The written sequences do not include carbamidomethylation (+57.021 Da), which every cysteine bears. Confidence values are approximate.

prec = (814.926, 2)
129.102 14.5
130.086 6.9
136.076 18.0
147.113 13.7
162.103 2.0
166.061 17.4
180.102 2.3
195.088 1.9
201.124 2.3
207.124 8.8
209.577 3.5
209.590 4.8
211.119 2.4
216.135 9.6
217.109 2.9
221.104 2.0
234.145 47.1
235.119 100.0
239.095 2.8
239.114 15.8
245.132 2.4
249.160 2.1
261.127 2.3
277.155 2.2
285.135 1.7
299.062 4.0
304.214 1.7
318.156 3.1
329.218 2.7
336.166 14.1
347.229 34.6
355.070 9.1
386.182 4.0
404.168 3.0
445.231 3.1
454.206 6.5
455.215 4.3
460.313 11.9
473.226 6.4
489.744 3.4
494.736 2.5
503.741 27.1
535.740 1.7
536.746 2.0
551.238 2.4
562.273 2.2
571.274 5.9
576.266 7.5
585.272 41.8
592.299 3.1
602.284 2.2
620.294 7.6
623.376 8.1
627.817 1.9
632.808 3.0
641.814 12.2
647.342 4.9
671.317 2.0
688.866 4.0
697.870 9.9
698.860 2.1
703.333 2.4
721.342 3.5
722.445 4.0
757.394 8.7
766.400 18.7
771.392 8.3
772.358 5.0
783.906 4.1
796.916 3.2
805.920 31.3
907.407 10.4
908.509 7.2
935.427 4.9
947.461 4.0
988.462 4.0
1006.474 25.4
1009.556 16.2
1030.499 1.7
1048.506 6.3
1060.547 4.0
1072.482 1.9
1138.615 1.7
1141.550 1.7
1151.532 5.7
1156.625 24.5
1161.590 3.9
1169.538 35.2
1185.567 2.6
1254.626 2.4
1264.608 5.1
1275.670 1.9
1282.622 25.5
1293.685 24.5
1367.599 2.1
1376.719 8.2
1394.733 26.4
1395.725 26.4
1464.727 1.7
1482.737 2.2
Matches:
1) PHTHFTGEVYILSK | 0.99
Modifications: none; Calculated monoisotopic mass: 1627.8358 Da; Intensity explained: 86%; Backbone bonds with an ion: 12 of 13; Protein: Elongation factor Tu (tuf1, Q0K5Z9); Taxon: Cupriavidus necator; Order taken from the database: G7-E8
Identified fragments: {"129.102": "y1-H2O", "130.086": "y1-NH3", "136.076": "imm Y", "147.113": "y1", "201.124": "internal LS", "207.124": "a2", "211.119": "internal HT-CO", "216.135": "y2-H2O", "217.109": "b2-H2O", "221.104": "internal HT-H2O", "234.145": "y2", "235.119": "b2", "239.114": "internal HT", "249.160": "internal YI-CO", "277.155": "internal YI", "285.135": "internal HF", "318.156": "b3-H2O", "329.218": "y3-H2O", "336.166": "b3", "347.229": "y3", "386.182": "internal THF", "445.231": "a4", "454.206": "b8^2", "455.215": "b4-H2O", "460.313": "y4", "473.226": "b4", "494.736": "b9-H2O^2", "503.741": "b9^2", "576.266": "b10-H2O^2", "585.272": "b10^2", "592.299": "a5", "602.284": "b5-H2O", "620.294": "b5", "623.376": "y5", "632.808": "b11-H2O^2", "641.814": "b11^2", "647.342": "y11^2", "688.866": "y12-H2O^2", "697.870": "y12^2", "703.333": "b6-H2O", "721.342": "b6", "722.445": "y6", "757.394": "y13-H2O^2", "766.400": "y13^2", "805.920": "p-H2O^2", "907.407": "b8", "908.509": "y8", "988.462": "b9-H2O", "1006.474": "b9", "1009.556": "y9", "1138.615": "y10-H2O", "1141.550": "a10", "1151.532": "b10-H2O", "1156.625": "y10", "1169.538": "b10", "1254.626": "a11", "1264.608": "b11-H2O", "1275.670": "y11-H2O", "1282.622": "b11", "1293.685": "y11", "1376.719": "y12-H2O", "1394.733": "y12", "1395.725": "y12 isotope", "1464.727": "b13-H2O", "1482.737": "b13"}

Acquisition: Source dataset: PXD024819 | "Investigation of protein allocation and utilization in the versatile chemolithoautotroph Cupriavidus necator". Material from Cupriavidus necator H16 was analysed. Bead-beating lysis in urea/TEAB, DTT reduction, chloroacetamide alkylation, Lys-C and trypsin digestion, SPE cleanup; nanoLC C18 (50 cm) 90 min gradient on Q Exactive HF, data-dependent top-8 acquisition, label-free. Recorded for this sample: strain: H16 (DSM 428); genome: GCA_000009285.2; material: whole cells; setting: chemostat steady state; medium: minimal medium, ammonium limitation (fructose carbon source); dilution rate: 0.20 per hour. Protein cleavage by trypsin. Instrument: Q Exactive HF; fragmentation: HCD.